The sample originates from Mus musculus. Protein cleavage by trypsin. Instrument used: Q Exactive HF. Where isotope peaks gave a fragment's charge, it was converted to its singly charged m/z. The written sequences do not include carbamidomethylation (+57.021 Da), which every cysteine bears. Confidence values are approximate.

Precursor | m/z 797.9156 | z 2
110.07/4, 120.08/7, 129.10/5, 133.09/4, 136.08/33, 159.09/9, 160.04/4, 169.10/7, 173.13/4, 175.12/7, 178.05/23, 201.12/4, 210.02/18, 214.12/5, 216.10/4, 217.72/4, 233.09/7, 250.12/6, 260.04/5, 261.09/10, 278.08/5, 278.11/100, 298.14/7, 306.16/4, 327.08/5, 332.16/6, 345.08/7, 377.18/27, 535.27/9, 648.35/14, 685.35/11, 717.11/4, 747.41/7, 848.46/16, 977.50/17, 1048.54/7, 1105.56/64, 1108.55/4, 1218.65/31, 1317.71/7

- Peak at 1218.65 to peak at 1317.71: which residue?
  Here the gap is 99.06, a match for valine (V) with its residue mass of 99.07.

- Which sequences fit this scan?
  YNVLGAETVLTQMR
Match confidence: 0.99

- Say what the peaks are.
  278.11: b2, 1105.56: y10, 136.08: Imm-Y, 1218.65: y11, 377.18: b3, 977.50: y8, 848.46: y7, 648.35: y5, 261.09: b2-NH3, 535.27: y4, 747.41: y6, 1048.54: y9, 175.12: y1, 1317.71: y12, 250.12: a2, 214.12: internal NV, 173.13: internal TV-CO, 201.12: internal TV, 306.16: y2

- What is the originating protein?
  Heterogeneous nuclear ribonucleoprotein U-like protein 2 (Hnrnpul2, Q00PI9), residues 479 to 492.

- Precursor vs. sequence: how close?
  Computed m/z 797.9165, giving -1.1 ppm error.

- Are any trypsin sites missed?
  There are none.